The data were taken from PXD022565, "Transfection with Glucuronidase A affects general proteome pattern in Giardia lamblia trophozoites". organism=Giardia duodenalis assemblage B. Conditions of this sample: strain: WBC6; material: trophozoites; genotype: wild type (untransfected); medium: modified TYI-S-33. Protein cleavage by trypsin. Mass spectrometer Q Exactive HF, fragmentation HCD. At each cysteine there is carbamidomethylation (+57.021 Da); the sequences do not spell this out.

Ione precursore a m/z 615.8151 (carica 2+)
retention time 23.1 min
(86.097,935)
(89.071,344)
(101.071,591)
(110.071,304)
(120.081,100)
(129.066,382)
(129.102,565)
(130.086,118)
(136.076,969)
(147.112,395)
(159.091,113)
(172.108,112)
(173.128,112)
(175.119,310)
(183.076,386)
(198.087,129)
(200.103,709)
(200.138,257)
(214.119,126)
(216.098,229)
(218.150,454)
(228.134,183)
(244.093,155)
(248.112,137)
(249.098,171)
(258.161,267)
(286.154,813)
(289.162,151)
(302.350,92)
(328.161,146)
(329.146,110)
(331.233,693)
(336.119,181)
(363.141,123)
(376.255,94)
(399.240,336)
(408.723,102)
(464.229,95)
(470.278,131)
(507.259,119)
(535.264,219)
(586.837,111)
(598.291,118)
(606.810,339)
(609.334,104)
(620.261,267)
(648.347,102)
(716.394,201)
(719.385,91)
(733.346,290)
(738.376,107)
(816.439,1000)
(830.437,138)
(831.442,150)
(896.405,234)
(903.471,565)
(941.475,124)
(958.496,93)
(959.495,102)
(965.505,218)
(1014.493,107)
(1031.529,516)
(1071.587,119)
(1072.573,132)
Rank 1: AQQSPALAASMR (near certain, 99%)
Modifications: none | Elemental formula: C50H87N17O17S | Monoisotopic mass: 1229.6187 Da | Intensity explained: 37% | Backbone bonds with an ion: 8 of 11 | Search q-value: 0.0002 | Observed mass: 1229.616 Da | Stretches of unproven order: A1-Q2, A9-M11
Labelled peaks: 816.439 y(8) | 86.097 Imm-L/I | 200.103 b(2) | 101.071 Imm-Q | 903.471 y(9) | 1031.529 y(10) | 183.076 b(2)-NH3 | 606.810 precursor-H2O²⁺ | 175.119 y(1) | 535.264 y(5) | 328.161 b(3) | 507.259 y(10)-H2O²⁺ | 172.108 a(2) | 1014.493 y(10)-NH3 | 408.723 y(8)²⁺ | 648.347 y(6) | 464.229 y(4) | 719.385 y(7)